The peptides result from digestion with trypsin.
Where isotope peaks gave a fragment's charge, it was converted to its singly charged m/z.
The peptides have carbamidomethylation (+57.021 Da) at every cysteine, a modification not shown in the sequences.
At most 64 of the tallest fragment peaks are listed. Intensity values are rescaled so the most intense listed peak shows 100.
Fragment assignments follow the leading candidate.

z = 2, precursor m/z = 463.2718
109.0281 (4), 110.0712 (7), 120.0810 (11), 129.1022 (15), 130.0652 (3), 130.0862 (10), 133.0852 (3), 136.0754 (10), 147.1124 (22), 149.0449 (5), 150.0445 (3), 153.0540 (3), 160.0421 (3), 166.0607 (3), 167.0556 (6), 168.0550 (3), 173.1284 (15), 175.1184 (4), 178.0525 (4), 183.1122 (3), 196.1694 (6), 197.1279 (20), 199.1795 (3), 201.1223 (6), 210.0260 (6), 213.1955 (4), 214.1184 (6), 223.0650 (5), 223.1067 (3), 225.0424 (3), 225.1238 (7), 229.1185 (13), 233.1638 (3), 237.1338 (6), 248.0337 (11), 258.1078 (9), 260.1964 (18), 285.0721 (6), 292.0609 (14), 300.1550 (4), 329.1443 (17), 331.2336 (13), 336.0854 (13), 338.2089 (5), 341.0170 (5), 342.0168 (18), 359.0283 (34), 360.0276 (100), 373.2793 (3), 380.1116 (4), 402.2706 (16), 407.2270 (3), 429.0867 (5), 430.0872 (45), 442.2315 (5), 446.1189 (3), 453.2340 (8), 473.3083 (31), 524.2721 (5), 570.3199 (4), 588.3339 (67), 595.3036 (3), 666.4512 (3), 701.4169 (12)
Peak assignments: 588.3339 [y6], 473.3083 [y5], 147.1124 [y1], 197.1279 [a2], 260.1964 [y2], 329.1443 [internal-DAAA], 402.2706 [y4], 129.1022 [y1-H2O], 331.2336 [y3], 701.4169 [y7], 130.0862 [y1-NH3], 258.1078 [internal-DAA], 453.2340 [b4], 225.1238 [b2], 214.1184 [internal-AAA], 524.2721 [b5], 338.2089 [b3], 570.3199 [y6-H2O], 300.1550 [internal-LDA], 595.3036 [b6]
Potential peptides:
1. [-17.0265]-QLLDAAALK [firm]
Chemical formula: C42H72N10O13
Bonds covered: 7 of 8
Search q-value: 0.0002
Measured neutral mass: 924.529 Da